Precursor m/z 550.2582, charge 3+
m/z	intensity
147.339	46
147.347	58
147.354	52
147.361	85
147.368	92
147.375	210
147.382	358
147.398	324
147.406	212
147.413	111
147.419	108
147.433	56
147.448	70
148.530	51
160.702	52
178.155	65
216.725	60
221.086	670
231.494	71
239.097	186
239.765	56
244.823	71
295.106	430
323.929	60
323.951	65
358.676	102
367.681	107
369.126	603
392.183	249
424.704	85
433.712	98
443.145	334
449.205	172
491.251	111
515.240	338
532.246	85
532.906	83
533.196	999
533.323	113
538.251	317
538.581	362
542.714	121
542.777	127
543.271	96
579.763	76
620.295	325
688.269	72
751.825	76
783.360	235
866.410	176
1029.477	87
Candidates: no peptide assigned
Neutral mass: 1647.753 Da

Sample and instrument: Origin (species): Homo sapiens. The study determined cryo-EM structures of the metabotropic glutamate receptor mGlu3 bound to beta-arrestin 1 and used mass spectrometry to confirm the receptor phosphorylation sites introduced by GRK2. A single purified mGlu3-beta-arrestin1-scFv30 complex from co-transfected HEK293F cells was digested, phosphopeptide-enriched and analysed. Experimental condition: strain: HEK293F; material: purified mGlu3-beta-arrestin1-scFv30 protein complex; genotype: co-expression of FLAG-mGlu3, beta-arrestin1-scFv30 and GRK2; medium: SMM293-TII expression medium; time: 48 h post-transfection; extract: Fe-NTA phosphopeptide enrichment of tryptic digest. For digestion, trypsin was used. Note that the data were acquired on Orbitrap Fusion with CID fragmentation.